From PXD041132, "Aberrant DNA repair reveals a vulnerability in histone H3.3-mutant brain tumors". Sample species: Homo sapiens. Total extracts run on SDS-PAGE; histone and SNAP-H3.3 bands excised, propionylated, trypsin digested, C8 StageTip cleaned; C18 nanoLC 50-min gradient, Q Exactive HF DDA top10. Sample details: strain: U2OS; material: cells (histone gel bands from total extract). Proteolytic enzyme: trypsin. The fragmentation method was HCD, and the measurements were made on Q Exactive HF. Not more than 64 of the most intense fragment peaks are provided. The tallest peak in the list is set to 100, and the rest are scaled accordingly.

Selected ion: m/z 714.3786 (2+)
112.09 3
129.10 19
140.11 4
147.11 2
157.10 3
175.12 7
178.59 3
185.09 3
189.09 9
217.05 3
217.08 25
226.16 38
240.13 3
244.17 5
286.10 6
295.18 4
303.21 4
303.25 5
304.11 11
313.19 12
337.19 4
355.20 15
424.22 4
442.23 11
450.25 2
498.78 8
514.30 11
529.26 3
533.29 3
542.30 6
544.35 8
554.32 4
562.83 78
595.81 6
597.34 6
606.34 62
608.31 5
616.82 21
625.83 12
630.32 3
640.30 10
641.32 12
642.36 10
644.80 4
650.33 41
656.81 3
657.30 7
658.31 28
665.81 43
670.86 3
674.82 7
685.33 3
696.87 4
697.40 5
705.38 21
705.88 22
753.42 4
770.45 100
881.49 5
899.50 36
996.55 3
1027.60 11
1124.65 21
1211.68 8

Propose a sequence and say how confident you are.
SESPKEPEQLRK (prob. 99%)

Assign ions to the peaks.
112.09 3 Imm-R-NH3
129.10 19 y1-H2O
140.11 4 none
147.11 2 y1
157.10 3 internal SP-CO
175.12 7 none
178.59 3 none
185.09 3 internal SP
189.09 9 a2
217.05 3 none
217.08 25 b2
226.16 38 internal PK
240.13 3 none
244.17 5 none
286.10 6 b3-H2O
295.18 4 internal SPK-H2O
303.21 4 y2
303.25 5 none
304.11 11 b3
313.19 12 internal SPK
337.19 4 internal PKE-H2O
355.20 15 internal PKE
424.22 4 none
442.23 11 internal ESPK
450.25 2 y7^2+
498.78 8 none
514.30 11 y8^2+
529.26 3 b5
533.29 3 none
542.30 6 none
544.35 8 y4
554.32 4 y9-NH3^2+
562.83 78 y9^2+
595.81 6 none
597.34 6 y10-H2O^2+
606.34 62 y10^2+
608.31 5 none
616.82 21 none
625.83 12 none
630.32 3 none
640.30 10 b6-H2O
641.32 12 b11^2+
642.36 10 none
644.80 4 none
650.33 41 none
656.81 3 none
657.30 7 none
658.31 28 b6
665.81 43 none
670.86 3 y11^2+
674.82 7 none
685.33 3 none
696.87 4 none
697.40 5 none
705.38 21 parent-H2O^2+
705.88 22 parent-H2O^2+ isotope
753.42 4 y6-NH3
770.45 100 y6
881.49 5 y7-H2O
899.50 36 y7
996.55 3 none
1027.60 11 y8
1124.65 21 y9
1211.68 8 y10

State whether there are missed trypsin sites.
Cleavage was missed after K5 and R11, for a total of 2.